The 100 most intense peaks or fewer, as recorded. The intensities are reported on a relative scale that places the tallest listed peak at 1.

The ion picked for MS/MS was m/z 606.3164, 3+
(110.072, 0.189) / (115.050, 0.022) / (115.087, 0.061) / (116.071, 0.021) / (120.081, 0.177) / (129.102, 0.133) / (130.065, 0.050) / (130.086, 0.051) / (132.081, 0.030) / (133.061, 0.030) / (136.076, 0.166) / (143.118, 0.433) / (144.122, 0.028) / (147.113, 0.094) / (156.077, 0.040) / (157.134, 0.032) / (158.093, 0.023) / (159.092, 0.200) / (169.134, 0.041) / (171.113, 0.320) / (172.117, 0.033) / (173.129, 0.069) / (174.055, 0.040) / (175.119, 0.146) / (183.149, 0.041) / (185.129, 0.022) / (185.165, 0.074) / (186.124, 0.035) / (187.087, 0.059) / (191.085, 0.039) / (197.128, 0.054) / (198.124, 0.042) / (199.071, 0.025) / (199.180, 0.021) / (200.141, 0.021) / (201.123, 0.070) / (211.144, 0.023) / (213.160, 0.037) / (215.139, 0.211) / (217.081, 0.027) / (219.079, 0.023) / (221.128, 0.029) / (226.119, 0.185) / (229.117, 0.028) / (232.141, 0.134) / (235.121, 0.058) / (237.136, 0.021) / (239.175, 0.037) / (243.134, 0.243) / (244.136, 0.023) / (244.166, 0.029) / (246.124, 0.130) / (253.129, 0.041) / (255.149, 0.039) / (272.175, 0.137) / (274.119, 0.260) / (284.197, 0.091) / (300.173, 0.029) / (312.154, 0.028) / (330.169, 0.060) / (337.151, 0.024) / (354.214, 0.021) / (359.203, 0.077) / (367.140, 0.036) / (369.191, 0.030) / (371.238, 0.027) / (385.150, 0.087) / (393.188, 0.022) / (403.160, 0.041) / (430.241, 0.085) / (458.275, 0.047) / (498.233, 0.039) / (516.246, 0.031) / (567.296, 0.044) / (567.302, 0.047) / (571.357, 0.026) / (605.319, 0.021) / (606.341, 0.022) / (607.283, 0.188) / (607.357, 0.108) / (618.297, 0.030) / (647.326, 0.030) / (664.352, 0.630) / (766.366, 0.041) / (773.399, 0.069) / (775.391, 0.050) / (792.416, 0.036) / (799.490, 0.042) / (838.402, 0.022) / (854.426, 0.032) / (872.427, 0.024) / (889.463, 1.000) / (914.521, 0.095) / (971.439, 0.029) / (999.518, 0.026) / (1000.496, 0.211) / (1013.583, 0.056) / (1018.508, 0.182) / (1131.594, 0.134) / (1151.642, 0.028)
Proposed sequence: AVLESWLEPQPHASPR
Posterior probability: 0.99
Mass error: +0.3 ppm
Intensity explained: 67%
Neutral mass: 1815.927 Da
Fragment ions:
110.072 imm. H
143.118 a2
144.122 a2 isotope
158.093 y1-NH3
159.092 imm. W
171.113 b2
172.117 b2 isotope
175.119 y1
185.165 VL-CO internal
198.124 PQ-CO internal
199.071 ES-H2O internal
213.160 VL internal
215.139 LE-CO internal
217.081 ES internal
226.119 PQ internal
235.121 PH internal
243.134 LE internal
244.136 LE internal isotope
246.124 SW-CO internal
255.149 y2-NH3
272.175 y2
274.119 SW internal
284.197 b3
300.173 WL internal
312.154 LES-H2O internal
330.169 LES internal
359.203 y3
385.150 ESW-H2O internal
393.188 PHAS internal
403.160 ESW internal
430.241 y4
516.246 LESW internal
567.302 y5
618.297 PQPHAS internal
647.326 y6-NH3
664.352 y6
773.399 b14++
775.391 y7-NH3
792.416 y7
889.463 y8
1000.496 y9-H2O
1018.508 y9
1131.594 y10

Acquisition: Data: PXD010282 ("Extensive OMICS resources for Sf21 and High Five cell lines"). Species listed for the study: Spodoptera frugiperda and Trichoplusia ni. Digestion of the proteins employed trypsin. Where isotope peaks gave a fragment's charge, it was converted to its singly charged m/z.